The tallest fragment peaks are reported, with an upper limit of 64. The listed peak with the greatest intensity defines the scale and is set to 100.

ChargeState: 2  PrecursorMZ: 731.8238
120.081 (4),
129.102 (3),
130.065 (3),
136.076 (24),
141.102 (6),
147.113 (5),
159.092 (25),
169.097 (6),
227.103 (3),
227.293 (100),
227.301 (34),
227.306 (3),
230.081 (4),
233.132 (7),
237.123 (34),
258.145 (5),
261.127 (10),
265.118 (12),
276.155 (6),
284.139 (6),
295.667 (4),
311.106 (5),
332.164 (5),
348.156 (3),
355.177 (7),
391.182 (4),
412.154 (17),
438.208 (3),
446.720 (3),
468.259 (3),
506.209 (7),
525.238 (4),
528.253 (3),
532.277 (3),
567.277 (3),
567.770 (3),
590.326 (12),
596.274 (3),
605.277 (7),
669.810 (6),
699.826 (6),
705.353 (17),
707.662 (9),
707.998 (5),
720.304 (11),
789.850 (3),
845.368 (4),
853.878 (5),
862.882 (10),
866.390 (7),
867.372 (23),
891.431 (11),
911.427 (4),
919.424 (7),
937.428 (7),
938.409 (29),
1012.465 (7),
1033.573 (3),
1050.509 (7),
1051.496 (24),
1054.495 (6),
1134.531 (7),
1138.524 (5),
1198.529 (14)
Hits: {"TYM[Oxidation]LAFDVN[Deamidated]DEK": 0.99}
Mods: oxidation on M3 and deamidation on N9
Chemical formula: C64H95N13O24S
Calculated monoisotopic mass: 1461.6334 Da
Share of listed intensity explained: 41%
Bond coverage: 10 of 11
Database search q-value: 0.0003
Taxon: Homo sapiens
Residues the ladder does not order: T1-Y2
Peak identities: y1 at 147.113, y2 at 276.155, y3 at 391.182, y4 at 506.209, y5 at 605.277, y6 at 720.304, y7 at 867.372, y8 at 938.409, y9 at 1051.496, y10 at 1198.529, b2 at 265.118, b3 at 412.154, b4 at 525.238, b5 at 596.274, y1-H2O at 129.102, y2-H2O at 258.145, y10-CH4SO at 1134.531, b3-CH4SO at 348.156, b5-CH4SO at 532.277, a2 at 237.123, parent-CH4SO++ at 699.826, internal M[Oxidation]LA at 332.164, imm F at 120.081, imm Y at 136.076

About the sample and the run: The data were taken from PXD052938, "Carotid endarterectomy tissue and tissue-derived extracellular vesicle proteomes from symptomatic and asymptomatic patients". Source organism: Homo sapiens. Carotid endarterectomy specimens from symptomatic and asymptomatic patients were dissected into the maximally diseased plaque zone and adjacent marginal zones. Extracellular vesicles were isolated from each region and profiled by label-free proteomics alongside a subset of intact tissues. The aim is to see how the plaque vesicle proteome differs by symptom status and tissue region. Protease used: trypsin. These are HCD spectra acquired on Orbitrap Exploris 480.